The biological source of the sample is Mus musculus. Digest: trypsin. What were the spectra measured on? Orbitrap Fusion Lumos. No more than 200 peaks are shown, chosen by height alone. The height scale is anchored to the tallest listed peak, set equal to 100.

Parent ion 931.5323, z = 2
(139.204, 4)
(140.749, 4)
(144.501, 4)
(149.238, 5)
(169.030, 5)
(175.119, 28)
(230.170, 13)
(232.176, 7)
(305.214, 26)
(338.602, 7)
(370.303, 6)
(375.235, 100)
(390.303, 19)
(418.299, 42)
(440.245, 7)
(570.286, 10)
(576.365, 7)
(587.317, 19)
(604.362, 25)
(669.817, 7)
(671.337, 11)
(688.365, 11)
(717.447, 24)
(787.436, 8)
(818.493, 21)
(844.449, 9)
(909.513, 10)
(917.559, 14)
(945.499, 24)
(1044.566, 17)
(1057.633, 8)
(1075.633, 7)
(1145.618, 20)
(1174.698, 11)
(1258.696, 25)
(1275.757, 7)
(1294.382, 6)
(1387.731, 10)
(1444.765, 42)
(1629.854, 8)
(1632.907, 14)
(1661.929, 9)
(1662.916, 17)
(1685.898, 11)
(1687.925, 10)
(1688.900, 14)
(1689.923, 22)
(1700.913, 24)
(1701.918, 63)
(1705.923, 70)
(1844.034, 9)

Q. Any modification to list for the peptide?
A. Yes, record a TMTpro tag on the N-terminus.

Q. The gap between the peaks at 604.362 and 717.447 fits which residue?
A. The peaks are 113.085 apart, matching leucine or isoleucine (L/I) with residue mass 113.084.

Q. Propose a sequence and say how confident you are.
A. (tmtpro)-LGELTVTGVTPDSLR
ID confidence: high
Lower-ranked matches: none found

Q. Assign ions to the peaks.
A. y1 at 175.12, intact tag at 305.21, y3 at 375.24, a1 at 390.30, b1 at 418.30, y5-NH3 at 570.29, a3 at 576.37, y5 at 587.32, b3 at 604.36, y6-NH3 at 671.34, y6 at 688.37, b4 at 717.45, y7 at 787.44, b5 at 818.49, y8 at 844.45, b6 at 917.56, y9 at 945.50, y10 at 1044.57, b8-H2O at 1057.63, b8 at 1075.63, y11 at 1145.62, b9 at 1174.70, y12 at 1258.70, b10 at 1275.76, y13 at 1387.73, y14 at 1444.77, b14 at 1687.93

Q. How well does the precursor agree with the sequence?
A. Referenced to the computed m/z of 931.5313, the error is +1.0 ppm.

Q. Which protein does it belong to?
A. Tenascin XB (Tnxb, A0A5F8MPH8), residues 1487 to 1501; number of other genes with the same peptide: 1.

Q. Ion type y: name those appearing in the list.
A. y1, y3, y5, y6, y7, y8, y9, y10, y11, y12, y13 and y14.

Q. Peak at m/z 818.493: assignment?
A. The ion at m/z 818.493 is b5, corresponding to the first 5 residues (LGELT), charge 1+.